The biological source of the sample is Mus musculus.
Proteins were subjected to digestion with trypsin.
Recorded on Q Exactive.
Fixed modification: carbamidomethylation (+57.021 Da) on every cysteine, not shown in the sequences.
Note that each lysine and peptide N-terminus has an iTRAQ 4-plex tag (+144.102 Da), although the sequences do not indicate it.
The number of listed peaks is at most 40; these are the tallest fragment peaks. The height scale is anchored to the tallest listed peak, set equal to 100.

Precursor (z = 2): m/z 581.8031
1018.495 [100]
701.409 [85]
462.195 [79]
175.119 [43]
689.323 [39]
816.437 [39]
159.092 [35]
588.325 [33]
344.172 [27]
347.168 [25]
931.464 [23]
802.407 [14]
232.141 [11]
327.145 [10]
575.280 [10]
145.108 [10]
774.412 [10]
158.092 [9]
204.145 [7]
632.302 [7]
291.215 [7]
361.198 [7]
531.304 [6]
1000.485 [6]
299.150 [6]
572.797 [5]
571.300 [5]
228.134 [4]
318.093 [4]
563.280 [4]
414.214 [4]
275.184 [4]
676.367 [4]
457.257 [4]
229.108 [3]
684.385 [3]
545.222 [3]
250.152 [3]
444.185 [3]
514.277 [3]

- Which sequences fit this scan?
  SS[+27.9949]DLGGLWR
P(correct): 0.90
Runners-up: none close

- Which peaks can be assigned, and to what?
    175.119 y1
  361.198 y2
  531.304 y4
  588.325 y5
  701.409 y6
  816.437 y7
  931.464 y8
  232.141 b1
  347.168 b2
  462.195 b3
  575.280 b4
  632.302 b5
  689.323 b6
  802.407 b7
  158.092 y1-17
  344.172 y2-17
  457.257 y3-17
  514.277 y4-17
  571.300 y5-17
  684.385 y6-17
  444.185 b3-18
  204.145 a1
  774.412 a7
  572.797 parent-18^2+
  228.134 int. LGG
  414.214 int. GGLW
  159.092 Imm-W
  145.108 intact tag

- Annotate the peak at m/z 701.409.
  You are looking at y6 at m/z 701.409, which corresponds to the last 6 residues (LGGLWR), charge 1+.

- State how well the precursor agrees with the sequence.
  By calculation the m/z is 581.8023, which means an error of +1.4 ppm.

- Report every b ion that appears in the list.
  b1, b2, b3, b4, b5, b6 and b7.